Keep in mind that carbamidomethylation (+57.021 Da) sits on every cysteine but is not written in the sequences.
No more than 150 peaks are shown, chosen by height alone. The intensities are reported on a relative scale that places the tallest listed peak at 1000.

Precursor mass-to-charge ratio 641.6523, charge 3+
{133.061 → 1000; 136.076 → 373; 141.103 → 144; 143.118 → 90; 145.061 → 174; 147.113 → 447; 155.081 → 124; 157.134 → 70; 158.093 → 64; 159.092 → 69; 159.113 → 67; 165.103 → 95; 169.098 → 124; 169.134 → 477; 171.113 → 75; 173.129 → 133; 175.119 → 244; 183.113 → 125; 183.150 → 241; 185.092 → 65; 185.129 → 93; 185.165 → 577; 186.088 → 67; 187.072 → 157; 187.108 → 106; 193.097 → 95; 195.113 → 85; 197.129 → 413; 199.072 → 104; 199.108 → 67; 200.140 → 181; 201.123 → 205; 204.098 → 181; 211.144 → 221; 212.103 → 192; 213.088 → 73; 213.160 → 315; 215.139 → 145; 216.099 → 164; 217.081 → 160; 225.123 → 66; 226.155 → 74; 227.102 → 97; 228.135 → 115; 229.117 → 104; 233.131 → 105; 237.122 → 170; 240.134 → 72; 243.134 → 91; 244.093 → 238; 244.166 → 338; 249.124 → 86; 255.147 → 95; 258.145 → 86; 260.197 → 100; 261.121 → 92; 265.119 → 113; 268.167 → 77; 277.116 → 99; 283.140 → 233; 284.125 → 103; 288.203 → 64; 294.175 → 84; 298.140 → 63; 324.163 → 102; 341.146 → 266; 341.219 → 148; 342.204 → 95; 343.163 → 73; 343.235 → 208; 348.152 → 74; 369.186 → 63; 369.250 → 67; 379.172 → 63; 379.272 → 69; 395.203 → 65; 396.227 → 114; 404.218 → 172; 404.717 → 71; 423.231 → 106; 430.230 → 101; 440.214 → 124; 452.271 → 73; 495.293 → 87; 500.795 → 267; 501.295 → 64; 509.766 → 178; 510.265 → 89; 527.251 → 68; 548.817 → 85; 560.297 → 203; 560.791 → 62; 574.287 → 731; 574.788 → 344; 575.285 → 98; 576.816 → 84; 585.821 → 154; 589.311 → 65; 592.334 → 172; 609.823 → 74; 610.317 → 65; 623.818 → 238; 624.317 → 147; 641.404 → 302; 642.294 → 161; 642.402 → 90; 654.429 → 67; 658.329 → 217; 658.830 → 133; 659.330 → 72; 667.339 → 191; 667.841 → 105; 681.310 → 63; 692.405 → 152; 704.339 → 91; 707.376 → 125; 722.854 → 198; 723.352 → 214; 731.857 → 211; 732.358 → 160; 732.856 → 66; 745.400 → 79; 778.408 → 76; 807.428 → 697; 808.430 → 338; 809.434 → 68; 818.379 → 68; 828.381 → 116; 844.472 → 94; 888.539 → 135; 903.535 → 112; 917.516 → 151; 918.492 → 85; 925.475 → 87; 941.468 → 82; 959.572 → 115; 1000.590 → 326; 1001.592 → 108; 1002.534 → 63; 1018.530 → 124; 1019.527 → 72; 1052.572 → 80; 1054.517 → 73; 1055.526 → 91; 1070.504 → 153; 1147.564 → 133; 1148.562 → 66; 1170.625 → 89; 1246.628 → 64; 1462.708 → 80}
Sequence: HRVWLDPNEVSEISGAN
Chance of being right: 99%
Modified residues: none
Chemical formula: C83H127N25O28
Monoisotopic mass: 1921.9282 Da
Precursor error: +3.5 ppm
Share of listed intensity explained: 37%
Bonds covered: 11 of 16
Termini: one end was not made by the enzyme
Ion assignments:
y(1): 133.06
y(2): 204.10
y(3): 261.12
y(4): 348.15
b(5): 692.41
b(6): 807.43
b(6)^2: 404.22
b(8): 1018.53
b(8)^2: 509.77
b(9): 1147.56
b(9)^2: 574.29
b(10): 1246.63
b(10)^2: 623.82
b(11)^2: 667.34
b(12): 1462.71
b(12)^2: 731.86
y(2)-H2O: 186.09
y(2)-NH3: 187.07
y(3)-NH3: 244.09
b(11)-H2O^2: 658.33
b(12)-H2O^2: 722.85
b(12)-NH3^2: 723.35
int. SGA: 216.10
int. ISG-H2O: 240.13
int. ISG: 258.15
int. PNE: 341.15
int. NEV: 343.16
int. LDPN: 440.21
int. PNEVS: 527.25
imm W: 159.09
b(6)^2 iso1: 404.72
b(8)^2 iso1: 510.27
b(9)^2 iso1: 574.79
b(9)^2 iso2: 575.29
b(10)^2 iso1: 624.32
b(11)-H2O^2 iso1: 658.83
b(11)-H2O^2 iso2: 659.33
b(11)^2 iso1: 667.84
b(12)^2 iso1: 732.36
b(12)^2 iso2: 732.86
b(6) iso1: 808.43
b(6) iso2: 809.43
b(8) iso1: 1019.53
b(9) iso1: 1148.56

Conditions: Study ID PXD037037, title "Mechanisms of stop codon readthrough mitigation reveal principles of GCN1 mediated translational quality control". Organisms in this study: Caenorhabditis elegans and Homo sapiens. The proteins had been digested by trypsin. Instrument: Q Exactive HF, HCD.